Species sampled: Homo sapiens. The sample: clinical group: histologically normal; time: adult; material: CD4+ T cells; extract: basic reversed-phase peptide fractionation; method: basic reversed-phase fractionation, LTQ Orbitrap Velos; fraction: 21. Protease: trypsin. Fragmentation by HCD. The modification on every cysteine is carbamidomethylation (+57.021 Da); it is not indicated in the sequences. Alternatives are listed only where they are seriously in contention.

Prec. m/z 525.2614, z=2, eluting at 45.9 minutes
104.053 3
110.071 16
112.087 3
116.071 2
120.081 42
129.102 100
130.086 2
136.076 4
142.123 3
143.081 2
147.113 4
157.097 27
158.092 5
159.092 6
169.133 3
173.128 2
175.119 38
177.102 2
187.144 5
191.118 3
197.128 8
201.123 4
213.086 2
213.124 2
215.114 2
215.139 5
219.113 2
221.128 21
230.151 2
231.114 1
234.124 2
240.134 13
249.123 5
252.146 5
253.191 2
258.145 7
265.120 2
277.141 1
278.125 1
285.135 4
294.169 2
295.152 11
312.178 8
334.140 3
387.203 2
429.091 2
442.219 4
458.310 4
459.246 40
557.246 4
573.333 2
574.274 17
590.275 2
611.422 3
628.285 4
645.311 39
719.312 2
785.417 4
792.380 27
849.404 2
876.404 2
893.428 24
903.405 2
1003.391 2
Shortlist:
  [+43.0058]-ITFADFHR - 0.99
Monoisotopic mass: 1048.5090 Da | Precursor error: -0.7 ppm | Matched intensity: 83% | Backbone bonds with an ion: 7 of 7 | Protein: Lysophosphatidylcholine acyltransferase 1 (LPCAT1, Q8NF37) | Taxon: Homo sapiens | Neutral mass: 1048.508 Da
Peak identities:
- y1, 175.12
- y2, 312.18
- y3, 459.25
- y4, 574.27
- y5, 645.31
- y6, 792.38
- y7, 893.43
- b1, 157.10
- b2, 258.15
- y1-NH3, 158.09
- y2-H2O, 294.17
- y2-NH3, 295.15
- y3-NH3, 442.22
- y4-NH3, 557.25
- y5-NH3, 628.29
- y7-NH3, 876.40
- b2-H2O, 240.13
- b3-H2O, 387.20
- a1, 129.10
- a2, 230.15
- int. FA-CO, 191.12
- int. FA, 219.11
- int. TF-CO, 221.13
- int. TF-H2O, 231.11
- int. TF, 249.12
- int. FH, 285.14
- int. FAD, 334.14
- imm H, 110.07
- imm R-NH3, 112.09
- imm F, 120.08